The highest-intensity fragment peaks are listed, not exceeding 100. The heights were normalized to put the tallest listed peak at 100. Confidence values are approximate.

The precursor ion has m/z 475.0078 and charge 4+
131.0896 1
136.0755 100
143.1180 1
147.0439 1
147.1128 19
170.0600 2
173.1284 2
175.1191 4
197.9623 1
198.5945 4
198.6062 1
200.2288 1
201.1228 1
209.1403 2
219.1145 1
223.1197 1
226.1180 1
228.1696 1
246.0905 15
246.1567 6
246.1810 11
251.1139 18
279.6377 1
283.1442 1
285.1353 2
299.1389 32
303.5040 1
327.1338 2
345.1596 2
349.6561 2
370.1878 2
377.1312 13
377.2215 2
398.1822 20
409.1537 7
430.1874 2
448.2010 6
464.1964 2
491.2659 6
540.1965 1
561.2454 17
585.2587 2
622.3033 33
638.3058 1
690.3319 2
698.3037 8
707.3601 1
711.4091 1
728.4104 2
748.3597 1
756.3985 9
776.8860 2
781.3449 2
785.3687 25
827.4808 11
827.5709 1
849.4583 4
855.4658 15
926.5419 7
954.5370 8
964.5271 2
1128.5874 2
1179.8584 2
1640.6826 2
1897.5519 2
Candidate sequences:
1. [Acetyl]-AHFYHVTTQRPTAVVK	0.90
PTMs: acetylation on the N-terminus
Calculated mass: 1896.0006 Da
Matched intensity: 46%
Cleavages seen: 7 of 15
From protein: DNA damage-binding protein 1 (A0A3Q0KTB3)
Location: 2-17
Species: Schistosoma mansoni
Marked peaks: 136.0755 (immonium Y); 147.1128 (y_1); 173.1284 (y_3^2); 201.1228 (internal VT); 223.1197 (a_2); 228.1696 (y_2-H2O); 246.1810 (y_2); 251.1139 (b_2); 285.1353 (internal HF); 349.6561 (b_5^2); 370.1878 (a_3); 398.1822 (b_3); 448.2010 (internal HFY); 561.2454 (b_4); 585.2587 (internal HFYH); 698.3037 (b_5); 776.8860 (b_13^2)

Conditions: The sample was prepared from Schistosoma mansoni. Sample conditions: material: esophageal fragment; time: adult, 45 days after mouse infection. Proteolysis: trypsin.